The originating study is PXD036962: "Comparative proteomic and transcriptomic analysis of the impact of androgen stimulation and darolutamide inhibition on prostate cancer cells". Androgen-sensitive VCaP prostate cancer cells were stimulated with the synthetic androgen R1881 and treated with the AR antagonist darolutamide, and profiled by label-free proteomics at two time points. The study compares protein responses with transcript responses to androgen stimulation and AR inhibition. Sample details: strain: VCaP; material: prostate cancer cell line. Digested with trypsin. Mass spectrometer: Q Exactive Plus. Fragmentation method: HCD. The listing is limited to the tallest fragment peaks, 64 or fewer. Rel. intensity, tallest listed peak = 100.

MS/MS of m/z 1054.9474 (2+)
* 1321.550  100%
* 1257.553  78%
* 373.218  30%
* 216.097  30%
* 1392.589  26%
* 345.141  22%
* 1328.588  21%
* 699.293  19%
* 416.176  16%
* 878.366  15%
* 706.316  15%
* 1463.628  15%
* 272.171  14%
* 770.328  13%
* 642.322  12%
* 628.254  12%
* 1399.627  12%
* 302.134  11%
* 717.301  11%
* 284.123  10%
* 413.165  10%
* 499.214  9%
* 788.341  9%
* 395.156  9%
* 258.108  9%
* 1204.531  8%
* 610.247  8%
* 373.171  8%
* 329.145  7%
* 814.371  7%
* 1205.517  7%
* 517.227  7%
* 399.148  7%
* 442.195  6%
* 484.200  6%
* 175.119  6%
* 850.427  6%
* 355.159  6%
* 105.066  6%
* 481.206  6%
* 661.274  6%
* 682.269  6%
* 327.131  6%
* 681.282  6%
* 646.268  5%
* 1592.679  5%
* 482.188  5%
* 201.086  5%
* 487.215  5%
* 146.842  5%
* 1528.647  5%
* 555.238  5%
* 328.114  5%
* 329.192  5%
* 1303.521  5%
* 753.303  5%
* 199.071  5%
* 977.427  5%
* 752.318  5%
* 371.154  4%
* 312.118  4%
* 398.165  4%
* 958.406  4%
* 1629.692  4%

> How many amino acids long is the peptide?
It has 20 residues.

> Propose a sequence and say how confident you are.
1) SQEATEAAPSC(cam)VGDM(ox)ADTPR	99%

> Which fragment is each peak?
175.119	y1
199.071	b2-NH3
201.086	int(EA)
216.097	b2
258.108	int(QE)
272.171	y2
284.123	int(EAT-H2O)
302.134	int(EAT)
327.131	b3-H2O
328.114	b3-NH3
329.145	int(QEA)
345.141	b3
373.171	int(ATEA)
373.218	y3
398.165	b4-H2O
399.148	b4-NH3
416.176	b4
499.214	b5-H2O
517.227	b5
628.254	b6-H2O
642.322	y6-CH4SO
646.268	b6
661.274	y12++
699.293	b7-H2O
706.316	y6
717.301	b7
770.328	b8-H2O
788.341	b8
814.371	y8-CH4SO
878.366	y8
977.427	y9
1257.553	y12-CH4SO
1303.521	y12-H2O
1321.550	y12
1328.588	y13-CH4SO
1392.589	y13
1399.627	y14-CH4SO
1463.628	y14
1592.679	y15